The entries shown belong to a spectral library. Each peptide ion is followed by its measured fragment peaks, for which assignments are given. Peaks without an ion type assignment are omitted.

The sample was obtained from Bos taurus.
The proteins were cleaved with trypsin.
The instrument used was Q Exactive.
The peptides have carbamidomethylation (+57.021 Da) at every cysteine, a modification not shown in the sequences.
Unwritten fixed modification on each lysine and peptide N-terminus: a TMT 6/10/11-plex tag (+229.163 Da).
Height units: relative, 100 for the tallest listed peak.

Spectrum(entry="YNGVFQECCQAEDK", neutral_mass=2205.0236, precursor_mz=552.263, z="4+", mz_values=np.array([101.071,102.055,120.080,133.043,136.076,230.170,258.108,276.134,289.096,321.068,365.238,376.275,393.233,405.175,491.302,507.273,536.303,564.297,602.329,620.344,635.369,663.365,691.382,802.416,810.437,938.491,1067.544]), intensity_values=np.array([15,13,100,36,10,57,6,17,9,5,4,60,12,4,45,17,10,77,7,39,24,58,25,5,11,6,4]), ion=["immonium Q","immonium E","immonium F","immonium C(cam)","immonium Y","cleaved tag","int QE","int FQ","int CQ","int CC","a1","y1","b1","int FQE","y2","b2","a3","b3","y3-H2O","y3","a4","b4","y4","y5-NH3","b5","b6","b7"])
Match confidence: secure